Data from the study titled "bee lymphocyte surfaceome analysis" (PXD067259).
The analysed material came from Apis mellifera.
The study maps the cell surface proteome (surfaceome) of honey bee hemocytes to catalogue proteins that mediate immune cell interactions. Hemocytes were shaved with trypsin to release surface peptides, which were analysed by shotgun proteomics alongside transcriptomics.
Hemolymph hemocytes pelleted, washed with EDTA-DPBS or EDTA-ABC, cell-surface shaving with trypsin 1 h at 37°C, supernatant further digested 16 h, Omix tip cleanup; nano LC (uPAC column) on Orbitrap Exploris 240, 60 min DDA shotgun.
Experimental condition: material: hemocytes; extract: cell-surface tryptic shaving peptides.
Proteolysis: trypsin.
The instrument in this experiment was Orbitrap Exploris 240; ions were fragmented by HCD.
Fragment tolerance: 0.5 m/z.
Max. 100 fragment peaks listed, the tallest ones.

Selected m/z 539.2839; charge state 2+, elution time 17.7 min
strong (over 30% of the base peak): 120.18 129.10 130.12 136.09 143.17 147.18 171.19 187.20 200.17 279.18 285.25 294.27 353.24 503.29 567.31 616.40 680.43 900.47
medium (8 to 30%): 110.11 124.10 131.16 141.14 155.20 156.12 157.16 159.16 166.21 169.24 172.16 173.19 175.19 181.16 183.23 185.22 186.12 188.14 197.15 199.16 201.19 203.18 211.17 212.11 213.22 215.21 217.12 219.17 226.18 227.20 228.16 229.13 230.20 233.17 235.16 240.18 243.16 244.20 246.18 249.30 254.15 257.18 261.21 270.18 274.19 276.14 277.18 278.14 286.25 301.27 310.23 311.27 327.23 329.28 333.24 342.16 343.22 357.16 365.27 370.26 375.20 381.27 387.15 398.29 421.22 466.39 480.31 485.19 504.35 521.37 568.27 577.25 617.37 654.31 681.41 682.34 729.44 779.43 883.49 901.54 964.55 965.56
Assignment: IGNLISDAM[Oxidation]K
Chance of being right: 0.99
Not ruled out: n/a
Calculated mass: 1076.5536 Da; Error: -0.3 ppm; Share of listed intensity explained: 27%; Bond coverage: 9 of 9; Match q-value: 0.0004; Source protein: Heat shock protein 60A (409384, A0A7M7R753); Species: Apis mellifera; Order not fixed by the main ion series: none
Peaks accounted for:
ion	m/z
y1-H2O	129.10
a2	143.17
y1	147.18
b2	171.19
a3	257.18
y2-NH3	277.18
b3	285.25
y2	294.27
y3	365.27
b4-NH3	381.27
b4	398.29
y4	480.31
y5	567.31
y5 isotope	568.27
y6	680.43
y6 isotope	681.41
y9	964.55